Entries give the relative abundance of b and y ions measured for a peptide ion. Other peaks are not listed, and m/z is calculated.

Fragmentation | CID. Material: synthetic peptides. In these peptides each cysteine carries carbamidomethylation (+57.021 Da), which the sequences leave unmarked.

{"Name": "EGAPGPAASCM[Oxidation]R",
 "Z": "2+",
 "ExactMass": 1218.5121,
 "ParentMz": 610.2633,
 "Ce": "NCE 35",
 "data": {"258.108": [1.00, "b3"],"355.161": [1.00, "b4"],"404.676": [2.00, "y7++"],"482.185": [100.00, "y3"],"517.231": [5.00, "y10++"],"569.217": [8.00, "y4"],"580.273": [1.00, "b7"],"640.254": [4.00, "y5"],"651.310": [1.00, "b8"],"808.344": [5.00, "y7"],"865.365": [2.00, "y8"],"962.418": [4.00, "y9"]}}

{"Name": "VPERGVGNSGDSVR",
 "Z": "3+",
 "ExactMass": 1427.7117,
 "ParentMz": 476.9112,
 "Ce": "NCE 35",
 "data": {"175.119": [1.18, "y1"],"197.128": [2.35, "b2"],"310.654": [2.35, "y6++"],"319.685": [4.71, "b6++"],"348.195": [1.18, "b7++"],"361.219": [10.59, "y3"],"367.675": [1.18, "y7++"],"405.217": [3.53, "b8++"],"445.720": [2.35, "y9++"],"448.733": [8.24, "b9++"],"533.268": [21.18, "y5"],"534.757": [9.41, "b11++"],"539.294": [1.18, "b5"],"552.281": [1.18, "y11++"],"616.803": [24.70, "y12++"],"620.300": [10.59, "y6"],"638.362": [4.71, "b6"],"665.329": [100.00, "y13++"],"695.383": [3.53, "b7"],"791.364": [3.53, "y8"],"809.426": [2.35, "b8"]}}

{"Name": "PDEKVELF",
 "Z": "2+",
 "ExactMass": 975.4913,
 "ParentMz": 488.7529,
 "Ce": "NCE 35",
 "data": {"166.086": [37.01, "y1"],"213.087": [16.00, "b2"],"279.170": [18.01, "y2"],"342.130": [12.00, "b3"],"349.671": [3.00, "b6++"],"382.713": [4.00, "y6++"],"406.213": [100.00, "b7++"],"408.213": [6.00, "y3"],"440.227": [3.00, "y7++"],"470.225": [32.01, "b4"],"507.281": [2.00, "y4"],"569.293": [14.00, "b5"],"635.376": [9.00, "y5"],"698.336": [25.00, "b6"],"764.419": [28.00, "y6"],"811.420": [56.98, "b7"],"879.446": [24.00, "y7"]}}

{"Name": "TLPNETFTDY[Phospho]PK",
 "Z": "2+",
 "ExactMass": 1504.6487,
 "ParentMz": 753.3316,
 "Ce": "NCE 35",
 "data": {"487.195": [2.00, "y3"],"646.266": [100.00, "y10++"],"703.270": [1.00, "y5"],"951.386": [2.00, "y7"],"1291.524": [7.00, "y10"]}}

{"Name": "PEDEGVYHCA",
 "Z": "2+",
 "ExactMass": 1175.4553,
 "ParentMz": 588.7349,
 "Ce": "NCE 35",
 "data": {"227.103": [22.00, "b2"],"250.086": [18.01, "y2"],"325.142": [1.00, "y5++"],"342.130": [31.01, "b3"],"387.145": [27.00, "y3"],"418.174": [2.00, "y7++"],"464.196": [14.00, "b8++"],"471.172": [28.00, "b4"],"475.687": [3.00, "y8++"],"528.194": [15.00, "b5"],"540.209": [10.00, "y9++"],"544.211": [42.99, "b9++"],"550.208": [100.00, "y4"],"627.262": [22.00, "b6"],"649.276": [11.00, "y5"],"706.298": [38.99, "y6"],"790.325": [20.00, "b7"],"835.340": [18.99, "y7"],"927.384": [37.01, "b8"],"950.367": [64.99, "y8"],"1079.410": [16.00, "y9"]}}

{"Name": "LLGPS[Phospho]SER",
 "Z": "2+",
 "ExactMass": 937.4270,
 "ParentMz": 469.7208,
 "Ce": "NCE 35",
 "data": {"175.119": [2.00, "y1"],"227.175": [32.01, "b2"],"284.197": [8.00, "b3"],"304.162": [4.00, "y2"],"328.126": [2.00, "y5++"],"356.637": [25.00, "y6++"],"413.179": [16.00, "y7++"],"558.192": [2.00, "y4"],"655.245": [13.00, "y5"],"712.266": [100.00, "y6"],"825.350": [2.00, "y7"]}}

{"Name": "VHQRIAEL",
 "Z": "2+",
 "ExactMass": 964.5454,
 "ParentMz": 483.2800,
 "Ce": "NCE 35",
 "data": {"237.135": [46.00, "b2"],"261.145": [3.00, "y2"],"317.693": [3.00, "b5++"],"332.182": [2.00, "y3"],"353.211": [8.00, "b6++"],"365.193": [6.00, "b3"],"417.733": [100.00, "b7++"],"433.746": [64.99, "y7++"],"445.266": [2.00, "y4"],"521.294": [3.00, "b4"],"601.367": [10.00, "y5"],"634.378": [8.00, "b5"],"705.415": [16.00, "b6"],"729.425": [74.02, "y6"],"834.458": [5.00, "b7"]}}

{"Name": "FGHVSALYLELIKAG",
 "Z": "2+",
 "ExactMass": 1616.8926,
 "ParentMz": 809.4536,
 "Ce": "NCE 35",
 "data": {"275.171": [11.00, "y3"],"342.156": [13.00, "b3"],"356.692": [1.00, "b7++"],"388.255": [5.00, "y4"],"438.224": [2.00, "b8++"],"441.224": [13.00, "b4"],"453.768": [2.00, "y8++"],"494.766": [2.00, "b9++"],"501.340": [5.00, "y5"],"510.310": [5.00, "y9++"],"528.257": [34.01, "b5"],"545.829": [3.00, "y10++"],"559.287": [10.00, "b10++"],"599.294": [9.00, "b6"],"615.830": [18.99, "b11++"],"630.382": [10.00, "y6"],"638.879": [9.00, "y12++"],"672.372": [16.00, "b12++"],"707.409": [54.00, "y13++"],"712.378": [17.00, "b7"],"736.419": [50.00, "b13++"],"743.466": [12.00, "y7"],"771.938": [100.00, "b14++"],"875.441": [13.00, "b8"],"906.529": [11.00, "y8"],"988.525": [14.00, "b9"],"1019.614": [13.00, "y9"],"1090.651": [8.00, "y10"],"1117.568": [16.00, "b10"],"1177.683": [30.00, "y11"],"1230.652": [21.00, "b11"],"1276.751": [9.00, "y12"],"1343.736": [46.00, "b12"]}}

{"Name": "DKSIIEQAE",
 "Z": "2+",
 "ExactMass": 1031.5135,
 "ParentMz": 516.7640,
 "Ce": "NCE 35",
 "data": {"148.060": [4.00, "y1"],"219.098": [18.01, "y2"],"244.129": [6.00, "b2"],"331.161": [2.00, "b3"],"347.156": [16.00, "y3"],"407.719": [3.00, "b7++"],"443.237": [14.00, "b8++"],"444.245": [35.01, "b4"],"459.251": [9.00, "y8++"],"476.199": [75.98, "y4"],"557.329": [100.00, "b5"],"589.283": [37.99, "y5"],"686.372": [29.00, "b6"],"702.367": [2.00, "y6"],"789.399": [20.00, "y7"],"814.430": [28.00, "b7"],"885.468": [37.99, "b8"]}}